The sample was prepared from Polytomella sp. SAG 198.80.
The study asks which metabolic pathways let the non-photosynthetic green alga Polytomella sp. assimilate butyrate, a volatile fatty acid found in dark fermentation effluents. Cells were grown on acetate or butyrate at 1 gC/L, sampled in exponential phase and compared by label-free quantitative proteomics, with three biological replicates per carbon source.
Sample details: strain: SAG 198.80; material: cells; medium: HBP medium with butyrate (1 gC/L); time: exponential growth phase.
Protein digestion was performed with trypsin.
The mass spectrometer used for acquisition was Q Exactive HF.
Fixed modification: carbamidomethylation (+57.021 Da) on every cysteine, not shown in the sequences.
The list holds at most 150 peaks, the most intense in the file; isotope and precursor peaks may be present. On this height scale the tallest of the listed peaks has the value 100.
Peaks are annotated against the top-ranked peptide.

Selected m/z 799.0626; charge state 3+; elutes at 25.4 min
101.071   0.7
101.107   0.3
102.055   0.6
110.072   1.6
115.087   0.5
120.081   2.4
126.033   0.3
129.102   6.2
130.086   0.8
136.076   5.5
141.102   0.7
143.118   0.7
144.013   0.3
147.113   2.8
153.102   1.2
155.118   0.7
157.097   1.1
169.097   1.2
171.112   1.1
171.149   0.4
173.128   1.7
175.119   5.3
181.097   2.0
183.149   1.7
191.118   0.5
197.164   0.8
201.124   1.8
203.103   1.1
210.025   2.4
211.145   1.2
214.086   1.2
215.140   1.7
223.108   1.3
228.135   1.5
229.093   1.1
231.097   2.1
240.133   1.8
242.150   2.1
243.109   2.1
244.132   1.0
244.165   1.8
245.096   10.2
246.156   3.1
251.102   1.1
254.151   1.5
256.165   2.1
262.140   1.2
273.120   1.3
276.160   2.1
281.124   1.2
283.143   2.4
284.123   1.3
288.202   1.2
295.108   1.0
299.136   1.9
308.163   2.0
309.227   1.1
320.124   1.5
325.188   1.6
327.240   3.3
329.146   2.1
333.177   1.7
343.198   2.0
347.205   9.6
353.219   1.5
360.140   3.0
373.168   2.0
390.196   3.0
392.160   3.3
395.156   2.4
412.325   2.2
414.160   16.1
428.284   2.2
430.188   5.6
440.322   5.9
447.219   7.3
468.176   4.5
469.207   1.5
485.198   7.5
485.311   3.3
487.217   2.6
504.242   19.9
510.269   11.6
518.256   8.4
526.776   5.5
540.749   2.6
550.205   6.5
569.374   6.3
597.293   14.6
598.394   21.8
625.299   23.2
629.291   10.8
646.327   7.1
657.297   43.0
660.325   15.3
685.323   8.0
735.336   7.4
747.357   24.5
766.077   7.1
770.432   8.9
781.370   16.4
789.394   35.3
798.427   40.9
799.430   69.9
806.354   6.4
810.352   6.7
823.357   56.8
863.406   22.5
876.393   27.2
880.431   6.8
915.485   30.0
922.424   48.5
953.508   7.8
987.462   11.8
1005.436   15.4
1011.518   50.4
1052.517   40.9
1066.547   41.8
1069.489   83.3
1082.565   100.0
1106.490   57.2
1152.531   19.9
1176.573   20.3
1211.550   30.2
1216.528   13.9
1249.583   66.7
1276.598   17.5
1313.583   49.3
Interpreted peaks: 101.11 -> a1 | 102.06 -> imm. E | 120.08 -> imm. F | 129.10 -> y1-H2O | 130.09 -> y1-NH3 | 147.11 -> y1 | 155.12 -> b3-H2O^2 | 211.15 -> b2-NH3 | 276.16 -> y2 | 281.12 -> int. PSN-H2O | 284.12 -> int. DAP | 299.14 -> int. PSN | 309.23 -> b3-H2O | 320.12 -> int. VM[Dioxidation]G | 327.24 -> b3 | 373.17 -> y3-NH3 | 390.20 -> y3 | 392.16 -> int. PM[Oxidation]F | 412.33 -> a4 | 414.16 -> int. PSND | 440.32 -> b4 | 485.20 -> int. PSNDA | 487.22 -> y4-NH3 | 504.24 -> y4 | 598.39 -> b6 | 625.30 -> y11-CH4SO^2 | 657.30 -> y11^2 | 660.33 -> y6 | 823.36 -> y7 | 922.42 -> y8 | 1069.49 -> y9 | 1082.57 -> b11 | 1152.53 -> y10-CH4SO | 1216.53 -> y10 | 1249.58 -> y11-CH4SO | 1313.58 -> y11
First choice: KVVISAPSNDAPM[Oxidation]FVM[Dioxidation]GVNNEK, probable
PTMs: oxidation on M13 and dioxidation on M16; Precursor mass error: +4.2 ppm; Cleavages seen: 13 of 21; Order taken from the database: K1-V3, S5-A6, P7-A11, G17-V18